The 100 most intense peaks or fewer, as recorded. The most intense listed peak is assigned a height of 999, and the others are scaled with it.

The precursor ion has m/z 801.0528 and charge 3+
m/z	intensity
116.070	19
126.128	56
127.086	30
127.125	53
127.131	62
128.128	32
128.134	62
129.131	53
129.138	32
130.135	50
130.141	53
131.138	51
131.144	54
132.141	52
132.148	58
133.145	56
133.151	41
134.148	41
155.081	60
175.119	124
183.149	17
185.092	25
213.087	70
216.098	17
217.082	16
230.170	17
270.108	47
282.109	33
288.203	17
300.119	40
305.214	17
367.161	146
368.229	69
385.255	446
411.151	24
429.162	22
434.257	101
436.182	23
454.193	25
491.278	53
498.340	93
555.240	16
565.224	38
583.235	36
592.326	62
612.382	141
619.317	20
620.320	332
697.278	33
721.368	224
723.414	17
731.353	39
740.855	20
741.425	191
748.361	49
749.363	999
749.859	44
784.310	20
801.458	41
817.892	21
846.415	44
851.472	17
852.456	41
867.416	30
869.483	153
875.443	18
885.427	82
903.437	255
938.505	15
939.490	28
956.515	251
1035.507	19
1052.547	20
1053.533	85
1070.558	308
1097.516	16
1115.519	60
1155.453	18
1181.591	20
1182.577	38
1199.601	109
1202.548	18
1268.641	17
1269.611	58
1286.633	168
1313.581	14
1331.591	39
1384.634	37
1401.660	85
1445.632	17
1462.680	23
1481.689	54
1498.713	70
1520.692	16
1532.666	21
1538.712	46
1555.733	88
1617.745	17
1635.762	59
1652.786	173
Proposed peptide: [+304.2071]-EGEEPGPDSENSQENLPLR
Probability: 0.99
Alternative assignments: none close
PTMs: a TMTpro tag on the N-terminus
Chemical formula: C93[13C]7H158N26[15N]2O40
Calculated monoisotopic mass: 2400.1366 Da
Error: +0.0 ppm
Matched intensity: 93%
Backbone bonds with an ion: 18 of 18
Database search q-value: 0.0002
Neutral mass: 2400.137 Da
Order taken from the database: none
Explained peaks: 175.119 = y1 | 288.203 = y2 | 385.255 = y3 | 498.340 = y4 | 612.382 = y5 | 741.425 = y6 | 869.483 = y7 | 956.515 = y8 | 1070.558 = y9 | 1199.601 = y10 | 1286.633 = y11 | 1401.660 = y12 | 1498.713 = y13 | 1555.733 = y14 | 1652.786 = y15 | 434.257 = b1 | 491.278 = b2 | 620.320 = b3 | 749.363 = b4 | 846.415 = b5 | 903.437 = b6 | 1115.519 = b8 | 1202.548 = b9 | 1331.591 = b10 | 1445.632 = b11 | 1532.666 = b12 | 368.229 = y3-NH3 | 723.414 = y6-H2O | 851.472 = y7-H2O | 852.456 = y7-NH3 | 938.505 = y8-H2O | 939.490 = y8-NH3 | 1052.547 = y9-H2O | 1053.533 = y9-NH3 | 1181.591 = y10-H2O | 1182.577 = y10-NH3 | 1269.611 = y11-NH3 | 1384.634 = y12-NH3 | 1481.689 = y13-NH3 | 740.855 = y13-H2O^2 | 1538.712 = y14-NH3 | 1635.762 = y15-NH3 | 817.892 = y15-H2O^2 | 731.353 = b4-H2O | 885.427 = b6-H2O | 1097.516 = b8-H2O | 1313.581 = b10-H2O | 592.326 = a3 | 721.368 = a4 | 875.443 = a6 | 127.086 = internal PG-CO | 155.081 = internal PG | 185.092 = internal PD-CO | 213.087 = internal PD | 216.098 = internal SQ | 217.082 = internal SE | 270.108 = internal GPD | 282.109 = internal PDS-H2O | 300.119 = internal PDS | 367.161 = internal PGPD | 429.162 = internal PDSE | 454.193 = internal PGPDS | 583.235 = internal PGPDSE | 305.214 = cleaved tag | 126.128 = reporter | 127.125 = reporter | 127.131 = reporter | 128.128 = reporter | 128.134 = reporter | 129.131 = reporter | 129.138 = reporter | 130.135 = reporter | 130.141 = reporter | 131.138 = reporter | 131.144 = reporter | 132.141 = reporter | 132.148 = reporter | 133.145 = reporter | 133.151 = reporter | 134.148 = reporter

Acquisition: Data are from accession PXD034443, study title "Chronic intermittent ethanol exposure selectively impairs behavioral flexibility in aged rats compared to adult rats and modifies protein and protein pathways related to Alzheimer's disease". The biological material was derived from Rattus norvegicus. Conditions of this sample: material: hippocampus; time: young adult (8 weeks old at start); tmt mix: ethanol gavage and water gavage rats; fraction: 21. Protease for the digest: trypsin. Note that the instrument was Q Exactive HF.